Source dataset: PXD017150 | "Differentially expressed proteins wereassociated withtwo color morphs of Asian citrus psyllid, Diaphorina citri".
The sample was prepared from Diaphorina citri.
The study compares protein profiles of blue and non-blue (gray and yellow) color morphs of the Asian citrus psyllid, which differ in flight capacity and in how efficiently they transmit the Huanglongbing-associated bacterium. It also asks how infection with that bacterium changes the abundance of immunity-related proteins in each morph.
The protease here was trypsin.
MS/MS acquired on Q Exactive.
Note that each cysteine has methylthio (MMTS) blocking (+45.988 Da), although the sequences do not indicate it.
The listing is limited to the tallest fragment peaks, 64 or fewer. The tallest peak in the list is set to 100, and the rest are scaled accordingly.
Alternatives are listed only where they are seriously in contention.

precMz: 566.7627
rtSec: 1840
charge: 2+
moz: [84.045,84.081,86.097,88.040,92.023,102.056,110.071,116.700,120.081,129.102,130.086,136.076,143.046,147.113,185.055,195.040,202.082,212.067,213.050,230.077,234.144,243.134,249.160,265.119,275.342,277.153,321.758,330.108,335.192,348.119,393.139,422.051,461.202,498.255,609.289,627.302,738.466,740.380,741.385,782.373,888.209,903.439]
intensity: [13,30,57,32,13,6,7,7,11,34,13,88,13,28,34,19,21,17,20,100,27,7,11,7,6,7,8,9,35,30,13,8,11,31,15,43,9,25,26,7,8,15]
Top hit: DNYLEYTSK, high, 99%
Theoretical neutral mass: 1131.5084 Da
Share of listed intensity explained: 75%
Bonds covered: 7 of 8
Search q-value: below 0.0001
Protein's organism: Diaphorina citri
Precursor neutral mass: 1131.511 Da
Assignments:
- 84.045: immonium E-18
- 84.081: immonium K-17
- 86.097: immonium L/I
- 88.040: a1
- 102.056: immonium E
- 129.102: y1-18
- 130.086: y1-17
- 136.076: immonium Y
- 147.113: y1
- 202.082: a2
- 212.067: b2-18
- 213.050: b2-17
- 230.077: b2
- 234.144: y2
- 243.134: int LE
- 249.160: int YL-28
- 265.119: int YT
- 277.153: int YL
- 335.192: y3
- 393.139: b3
- 498.255: y4
- 609.289: y5-18
- 627.302: y5
- 740.380: y6
- 903.439: y7